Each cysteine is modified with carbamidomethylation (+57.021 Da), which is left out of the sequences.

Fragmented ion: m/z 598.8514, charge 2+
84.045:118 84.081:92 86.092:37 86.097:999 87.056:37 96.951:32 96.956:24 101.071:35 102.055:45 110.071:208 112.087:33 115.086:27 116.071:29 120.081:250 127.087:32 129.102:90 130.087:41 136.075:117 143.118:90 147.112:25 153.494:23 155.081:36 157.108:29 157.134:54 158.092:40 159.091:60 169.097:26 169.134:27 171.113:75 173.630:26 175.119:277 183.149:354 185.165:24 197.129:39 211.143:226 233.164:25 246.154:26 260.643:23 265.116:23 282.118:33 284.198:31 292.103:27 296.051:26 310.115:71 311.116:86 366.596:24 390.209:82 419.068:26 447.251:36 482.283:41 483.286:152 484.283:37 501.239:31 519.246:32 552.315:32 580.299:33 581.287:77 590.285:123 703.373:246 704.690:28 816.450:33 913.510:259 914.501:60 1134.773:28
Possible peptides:
1. GLIPILAEGSAR (0.99)
Chemical formula: C53H93N15O16 | Intensity explained: 58% | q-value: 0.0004 | Measured neutral mass: 1195.688 Da
Explained peaks: [(84.045, "imm. E-H2O"), (86.097, "imm. L/I"), (102.055, "imm. E"), (112.087, "imm. R-NH3"), (143.118, "a2"), (157.108, "y1-H2O"), (158.092, "y1-NH3"), (171.113, "b2"), (175.119, "y1"), (183.149, "int(IP-CO)"), (211.143, "int(IP)"), (246.154, "y2"), (284.198, "b3"), (390.209, "y4"), (501.239, "y5-H2O"), (519.246, "y5"), (590.285, "y6"), (703.373, "y7"), (816.450, "y8"), (913.510, "y9")]

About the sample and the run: Protease used: trypsin. The experiment used HCD for fragmentation.